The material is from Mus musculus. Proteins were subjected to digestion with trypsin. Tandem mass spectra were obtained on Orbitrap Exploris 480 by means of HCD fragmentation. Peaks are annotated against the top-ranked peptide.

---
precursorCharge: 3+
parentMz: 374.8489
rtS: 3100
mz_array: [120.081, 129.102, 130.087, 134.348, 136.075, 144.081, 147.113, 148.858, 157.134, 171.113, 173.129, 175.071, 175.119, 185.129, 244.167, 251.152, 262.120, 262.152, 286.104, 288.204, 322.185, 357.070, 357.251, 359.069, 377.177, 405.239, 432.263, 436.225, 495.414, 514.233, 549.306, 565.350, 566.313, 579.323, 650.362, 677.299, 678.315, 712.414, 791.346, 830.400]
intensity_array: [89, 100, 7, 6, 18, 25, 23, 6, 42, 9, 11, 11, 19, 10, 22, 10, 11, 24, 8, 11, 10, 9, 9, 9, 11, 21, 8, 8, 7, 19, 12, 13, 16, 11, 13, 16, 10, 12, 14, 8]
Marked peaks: 175.12 (y1) | 262.15 (y2) | 377.18 (y3) | 514.23 (y4) | 677.30 (y5) | 791.35 (y6) | 185.13 (b2) | 157.13 (a2) | 120.08 (imm. F) | 136.08 (imm. Y)
Peptide matches:
* ALFNYHDSR - secure
Modifications: none; Calculated monoisotopic mass: 1121.5254 Da; Precursor error: -0.5 ppm; Explained intensity: 37%; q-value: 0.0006; Protein match: Septin-10 (Septin10, Q8C650); Protein positions: 136-144; Observed mass: 1121.525 Da